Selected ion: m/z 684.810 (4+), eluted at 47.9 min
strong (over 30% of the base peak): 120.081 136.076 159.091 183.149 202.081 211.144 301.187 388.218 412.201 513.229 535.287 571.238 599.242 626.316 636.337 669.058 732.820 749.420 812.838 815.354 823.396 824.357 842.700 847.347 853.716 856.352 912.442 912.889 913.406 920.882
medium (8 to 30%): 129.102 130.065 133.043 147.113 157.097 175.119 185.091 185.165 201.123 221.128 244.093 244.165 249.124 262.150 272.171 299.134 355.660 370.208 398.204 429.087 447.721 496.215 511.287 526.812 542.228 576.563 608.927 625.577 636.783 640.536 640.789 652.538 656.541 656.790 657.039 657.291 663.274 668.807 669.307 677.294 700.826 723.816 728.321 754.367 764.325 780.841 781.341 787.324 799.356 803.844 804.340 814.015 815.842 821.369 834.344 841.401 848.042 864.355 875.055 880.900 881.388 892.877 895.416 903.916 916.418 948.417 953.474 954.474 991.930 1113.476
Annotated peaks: 120.081 Imm-F; 129.102 y1-H2O; 133.043 Imm-C(cam); 147.113 y1; 157.097 int. PS-CO; 183.149 a2; 185.091 int. PS; 201.123 int. LS; 202.081 int. SN; 211.144 b2; 221.128 int. TF-CO; 244.093 int. DQ; 244.165 y2; 249.124 int. TF; 299.134 int. PSN; 301.187 y3; 370.208 y4-H2O; 388.218 y4; 398.204 int. PSNV; 511.287 b5; 513.229 int. PSNVD; 535.287 y5; 626.316 b6; 636.337 y6; 656.541 y25++++; 656.790 y25++++ M+1; 657.039 y25++++ M+2; 657.291 y25++++ M+3; 668.807 prec-CH4SO++++; 669.058 prec-CH4SO++++ M+1; 669.307 prec-CH4SO++++ M+2; 700.826 y14-CH4SO++; 723.816 y14-H2O++; 732.820 y14++; 749.420 y7; 754.367 b7; 780.841 y15-CH4SO++; 781.341 y15-CH4SO++ M+1; 812.838 y15++; 823.396 b8-H2O; 824.357 y16-CH4SO++; 841.401 b8; 847.347 y16-H2O++; 856.352 y16++; 880.900 y17-CH4SO++; 895.416 b9-NH3; 912.442 b9; 912.889 y17++; 916.418 y18-CH4SO++; 948.417 y18++; 953.474 y9; 954.474 y9 M+1; 991.930 y19++; 1113.476 y21++
Suggested sequence: LPSNVDQSALSC(cam)SLSADGM(ox)LTFSGPK + a calcium ion in place of two protons (+37.947 Da) (site open)
Chance of being right: 0.90
Protein match: Alpha-crystallin A chain (CRYAA, P02470)
Residues: 120-145
Species: Bos taurus
Measured neutral mass: 2735.211 Da

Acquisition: The origin of the sample is Bos taurus. The study characterises proteins that may form the extracellular diffusion barrier in the bovine lens. Three regions of the lens cortex, defined by dye penetration, were isolated by laser capture microdissection. Soluble and insoluble protein fractions from each region were compared by quantitative proteomics. Sample conditions: material: lens cortex (laser capture microdissected). The peptides result from digestion with trypsin. The fragmentation method was HCD, and the measurements were made on Q Exactive Plus.